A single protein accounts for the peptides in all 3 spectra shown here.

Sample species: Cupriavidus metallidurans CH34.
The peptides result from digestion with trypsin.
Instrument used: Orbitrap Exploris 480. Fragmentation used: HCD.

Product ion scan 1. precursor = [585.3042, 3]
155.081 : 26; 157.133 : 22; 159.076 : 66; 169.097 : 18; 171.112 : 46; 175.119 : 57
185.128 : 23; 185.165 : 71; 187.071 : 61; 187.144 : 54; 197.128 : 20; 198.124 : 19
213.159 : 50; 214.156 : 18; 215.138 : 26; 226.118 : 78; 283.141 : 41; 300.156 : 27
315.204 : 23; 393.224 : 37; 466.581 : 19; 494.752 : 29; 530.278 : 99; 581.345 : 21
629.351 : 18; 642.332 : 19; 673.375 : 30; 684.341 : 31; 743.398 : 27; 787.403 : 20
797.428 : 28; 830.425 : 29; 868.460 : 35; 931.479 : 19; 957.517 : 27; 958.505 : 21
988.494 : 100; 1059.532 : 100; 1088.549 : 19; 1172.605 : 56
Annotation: 175.119 y1 +R; 393.224 y3 +FA; 530.278 y4 +H; 629.351 y5 +V; 743.398 y6 +N; 830.425 y7 +S; 931.479 y8 +T; 988.494 y9 +G; 494.752 y9^2; 1059.532 y10 +A; 1172.605 y11 +L; 187.071 b2 +DA; 300.156 b3 +I; 642.332 y12-NH3^2; 159.076 a2; 155.081 int(GP); 157.133 int(AI-CO); 171.112 int(IG); 185.128 int(AI); 198.124 int(PQ-CO); 226.118 int(PQ); 283.141 int(GPQ)
Leading candidate: DAIGPQLAGTSNVHFAR
Confidence: confident, 99%
Not ruled out: n/a

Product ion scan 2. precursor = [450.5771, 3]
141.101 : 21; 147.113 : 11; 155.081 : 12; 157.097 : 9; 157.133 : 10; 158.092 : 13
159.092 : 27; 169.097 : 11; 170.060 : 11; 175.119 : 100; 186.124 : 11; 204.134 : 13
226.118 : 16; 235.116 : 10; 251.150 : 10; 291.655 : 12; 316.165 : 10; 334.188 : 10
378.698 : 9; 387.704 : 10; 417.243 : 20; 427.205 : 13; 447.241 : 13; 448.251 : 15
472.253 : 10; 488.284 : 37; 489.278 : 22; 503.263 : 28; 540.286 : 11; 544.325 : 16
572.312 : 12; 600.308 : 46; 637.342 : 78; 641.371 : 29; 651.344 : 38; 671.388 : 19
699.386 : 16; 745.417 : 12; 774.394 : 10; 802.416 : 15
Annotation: 175.119 y1 +R; 417.243 y3 +LE; 488.284 y4 +A; 651.344 y5 +Y; 472.253 b4; 600.308 b5 +Q; 699.386 b6 +V; 158.092 y1-NH3; 291.655 b5-H2O^2; 572.312 a5
Leading candidate: LRDSQVYALER
Confidence: confident, 99%
Not ruled out: n/a

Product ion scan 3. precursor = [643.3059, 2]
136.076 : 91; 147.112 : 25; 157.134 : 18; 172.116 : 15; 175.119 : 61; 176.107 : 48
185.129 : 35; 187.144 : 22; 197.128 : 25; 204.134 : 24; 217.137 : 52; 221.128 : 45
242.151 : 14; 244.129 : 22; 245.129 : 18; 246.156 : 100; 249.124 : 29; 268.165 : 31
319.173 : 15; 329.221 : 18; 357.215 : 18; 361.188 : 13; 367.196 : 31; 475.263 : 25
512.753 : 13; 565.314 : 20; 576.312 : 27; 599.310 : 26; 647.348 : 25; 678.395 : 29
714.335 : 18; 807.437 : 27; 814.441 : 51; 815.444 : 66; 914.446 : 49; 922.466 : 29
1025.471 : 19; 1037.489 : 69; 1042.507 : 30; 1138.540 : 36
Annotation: 175.119 y1 +R; 565.314 y4 +NYL; 678.395 y5 +L; 807.437 y6 +E; 922.466 y7 +D; 1037.489 y8 +D; 1138.540 y9 +T; 249.124 b2 +FT; 221.128 a2; 136.076 immonium Y
Leading candidate: FTDDELNYLR
Confidence: confident, 99%
Not ruled out: n/a

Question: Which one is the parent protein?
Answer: Nicotinate phosphoribosyltransferase (pncB, Q1LKK0).

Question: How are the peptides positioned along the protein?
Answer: FTDDELNYLR (68-77), DAIGPQLAGTSNVHFAR (195-211), LRDSQVYALER (236-246).

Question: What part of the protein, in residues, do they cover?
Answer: Residues covered: 38; residues in the protein: 399; coverage: 10%.